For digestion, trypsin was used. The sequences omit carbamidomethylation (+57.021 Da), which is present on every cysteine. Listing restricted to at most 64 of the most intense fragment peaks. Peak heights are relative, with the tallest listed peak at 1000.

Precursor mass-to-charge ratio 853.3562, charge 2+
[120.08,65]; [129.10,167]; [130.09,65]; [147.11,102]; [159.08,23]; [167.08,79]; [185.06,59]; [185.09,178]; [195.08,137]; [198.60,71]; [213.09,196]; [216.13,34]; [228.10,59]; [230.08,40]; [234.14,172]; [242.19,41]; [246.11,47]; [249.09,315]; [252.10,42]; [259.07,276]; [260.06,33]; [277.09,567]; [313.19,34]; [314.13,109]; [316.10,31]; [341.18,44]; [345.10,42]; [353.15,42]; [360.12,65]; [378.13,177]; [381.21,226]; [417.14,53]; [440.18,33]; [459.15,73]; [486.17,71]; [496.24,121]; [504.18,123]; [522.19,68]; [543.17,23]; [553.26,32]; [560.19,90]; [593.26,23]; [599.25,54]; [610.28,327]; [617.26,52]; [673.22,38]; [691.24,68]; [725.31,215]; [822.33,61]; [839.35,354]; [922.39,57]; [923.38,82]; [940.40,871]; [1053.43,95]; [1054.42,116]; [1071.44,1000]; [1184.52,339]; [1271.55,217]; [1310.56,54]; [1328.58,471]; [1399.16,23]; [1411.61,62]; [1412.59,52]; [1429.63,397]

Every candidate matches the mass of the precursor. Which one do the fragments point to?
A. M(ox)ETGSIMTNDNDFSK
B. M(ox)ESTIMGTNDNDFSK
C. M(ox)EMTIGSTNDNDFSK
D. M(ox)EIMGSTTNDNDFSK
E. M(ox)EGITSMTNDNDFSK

M(ox)ETGSIMTNDNDFSK, listed as A. Matching the b and y ions to the spectrum gives 16 for A, 10 for B, 10 for C, 11 for D and 11 for E.

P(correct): 0.98
Marked peaks:
* 120.08 = Imm-F
* 129.10 = y1-H2O
* 130.09 = y1-NH3
* 147.11 = y1
* 159.08 = int TG
* 213.09 = b2-CH4SO
* 216.13 = y2-H2O
* 228.10 = int TGS-H2O
* 230.08 = int ND
* 234.14 = y2
* 246.11 = int TGS
* 249.09 = a2
* 259.07 = b2-H2O
* 277.09 = b2
* 314.13 = b3-CH4SO
* 345.10 = int DND
* 360.12 = b3-H2O
* 378.13 = b3
* 381.21 = y3
* 417.14 = b4-H2O
* 459.15 = int NDND
* 496.24 = y4
* 504.18 = b5-H2O
* 522.19 = b5
* 593.26 = y5-NH3
* 610.28 = y5
* 617.26 = b6-H2O
* 725.31 = y6
* 822.33 = y7-NH3
* 839.35 = y7
* 922.39 = y8-H2O
* 923.38 = y8-NH3
* 940.40 = y8
* 1053.43 = y9-H2O
* 1054.42 = y9-NH3
* 1071.44 = y9
* 1184.52 = y10
* 1271.55 = y11
* 1310.56 = y12-H2O
* 1328.58 = y12
* 1411.61 = y13-H2O
* 1412.59 = y13-NH3
* 1429.63 = y13